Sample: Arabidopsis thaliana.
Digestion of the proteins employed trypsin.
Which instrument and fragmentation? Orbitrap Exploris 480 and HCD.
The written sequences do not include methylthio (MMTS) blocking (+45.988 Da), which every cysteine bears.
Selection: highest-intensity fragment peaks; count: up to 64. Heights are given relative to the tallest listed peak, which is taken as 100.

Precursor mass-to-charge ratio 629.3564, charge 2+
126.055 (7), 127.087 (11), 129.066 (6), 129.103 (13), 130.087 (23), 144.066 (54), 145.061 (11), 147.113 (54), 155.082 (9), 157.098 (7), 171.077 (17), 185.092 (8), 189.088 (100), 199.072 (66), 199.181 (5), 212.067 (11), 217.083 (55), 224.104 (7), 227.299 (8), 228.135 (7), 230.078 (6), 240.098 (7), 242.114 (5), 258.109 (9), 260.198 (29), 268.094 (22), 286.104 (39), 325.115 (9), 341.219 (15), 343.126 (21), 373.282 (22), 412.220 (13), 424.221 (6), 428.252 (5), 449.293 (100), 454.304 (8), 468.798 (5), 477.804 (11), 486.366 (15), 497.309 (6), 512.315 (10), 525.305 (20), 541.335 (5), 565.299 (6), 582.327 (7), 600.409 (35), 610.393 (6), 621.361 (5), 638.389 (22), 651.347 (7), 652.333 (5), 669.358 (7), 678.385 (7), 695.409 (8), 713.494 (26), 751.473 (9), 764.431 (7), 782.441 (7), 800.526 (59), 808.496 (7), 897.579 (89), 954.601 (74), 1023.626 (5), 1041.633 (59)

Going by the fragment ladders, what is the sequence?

The precursor at m/z 629.3564 with charge 2+ has a neutral mass of 1256.698 Da.

y ions, from the C-terminus, starting at water plus a proton (19.018):
y1 147.113: +128.095 = K
y2 260.198: +113.085 = L/I
y3 373.282: +113.084 = L/I
y4 486.366: +113.084 = L/I
y5 600.409: +114.043 = N
y6 713.494: +113.085 = L/I
y7 800.526: +87.032 = S
y8 897.579: +97.053 = P
y9 954.601: +57.022 = G
y10 1041.633: +87.032 = S
Beyond the last y ion, up to the whole peptide (MH+): 216.07 = tentatively D + T, or E + S, order unknown

From these steps alone: {216.07}SGPSLNLLLK. Read L as L or I.

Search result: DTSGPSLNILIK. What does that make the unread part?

DT weighs 216.075, for the gap of 216.07.
Peptide mass: 1256.698 Da (calculated).

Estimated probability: 0.99
Peaks accounted for:
| m/z | ion |
|---|---|
| 127.087 | int(GP-CO) |
| 129.103 | y1-H2O |
| 130.087 | y1-NH3 |
| 145.061 | int(SG) |
| 147.113 | y1 |
| 155.082 | int(GP) |
| 157.098 | int(PS-CO) |
| 185.092 | int(PS) |
| 189.088 | a2 |
| 199.072 | b2-H2O |
| 217.083 | b2 |
| 224.104 | int(SGP-H2O) |
| 228.135 | int(LN) |
| 242.114 | int(SGP) |
| 260.198 | y2 |
| 286.104 | b3-H2O |
| 341.219 | int(LNI) |
| 343.126 | b4-H2O |
| 373.282 | y3 |
| 412.220 | int(PSLN) |
| 428.252 | int(SLNI) |
| 449.293 | y8^2 |
| 454.304 | int(LNIL) |
| 468.798 | y9-H2O^2 |
| 477.804 | y9^2 |
| 486.366 | y4 |
| 512.315 | y10-H2O^2 |
| 525.305 | int(PSLNI) |
| 600.409 | y5 |
| 638.389 | int(PSLNIL) |
| 713.494 | y6 |
| 800.526 | y7 |
| 897.579 | y8 |
| 954.601 | y9 |
| 1023.626 | y10-H2O |
| 1041.633 | y10 |